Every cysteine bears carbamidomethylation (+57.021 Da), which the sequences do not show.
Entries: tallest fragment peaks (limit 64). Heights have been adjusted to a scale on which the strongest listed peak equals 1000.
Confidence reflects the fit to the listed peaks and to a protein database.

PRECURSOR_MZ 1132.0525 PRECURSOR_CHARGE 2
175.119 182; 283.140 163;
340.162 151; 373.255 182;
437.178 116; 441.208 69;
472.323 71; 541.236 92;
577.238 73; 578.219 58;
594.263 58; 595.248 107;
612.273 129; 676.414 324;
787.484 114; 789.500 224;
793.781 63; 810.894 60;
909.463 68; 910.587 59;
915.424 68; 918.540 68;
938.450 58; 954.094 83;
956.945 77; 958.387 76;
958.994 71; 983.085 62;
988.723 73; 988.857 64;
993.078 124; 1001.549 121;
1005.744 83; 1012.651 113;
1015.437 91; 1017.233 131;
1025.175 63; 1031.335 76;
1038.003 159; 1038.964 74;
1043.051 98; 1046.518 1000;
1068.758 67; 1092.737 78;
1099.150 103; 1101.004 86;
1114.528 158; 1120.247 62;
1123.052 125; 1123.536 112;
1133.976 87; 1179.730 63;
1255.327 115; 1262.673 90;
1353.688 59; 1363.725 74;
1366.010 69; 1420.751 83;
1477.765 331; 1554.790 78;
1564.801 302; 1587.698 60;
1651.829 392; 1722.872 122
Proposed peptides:
1. GNPANSASSGGTETNEIGFVVVR: secure, 99%
Mods: none | Chemical formula: C94H151N29O36 | Error: +1.2 ppm | Matched intensity: 61% | Source protein: Small nuclear ribonucleoprotein G (TGME49_314790, A0A125YU70) | Protein's organism: Toxoplasma gondii | Precursor neutral mass: 2262.090 Da | Order not shown by the fragments: G1-N2, P3-A4, N5-S6, E13-N15, G18-F19
Fragment ions: y1 (175.12), NPA internal (283.14), b4 (340.16), y3 (373.26), b5-NH3 (437.18), PANSA internal (441.21), y4 (472.32), b6 (541.24), b7-H2O (594.26), b7-NH3 (595.25), b7 (612.27), y6 (676.41), y7 (789.50), y8 (918.54), y21-NH3²⁺ (1038.00), y21²⁺ (1046.52), p-H2O²⁺ (1123.05), p-NH3²⁺ (1123.54), y11 (1262.67), y12 (1363.73), y13 (1420.75), y14 (1477.77), y15 (1564.80), b17 (1587.70), y16 (1651.83), y17 (1722.87)

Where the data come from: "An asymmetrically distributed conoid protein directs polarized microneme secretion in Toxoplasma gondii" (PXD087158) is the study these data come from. The sample material stems from Toxoplasma gondii ME49. Recorded for this sample: extract: streptavidin enrichment of biotinylated proteins, in-gel tryptic digest. For digestion, trypsin was used.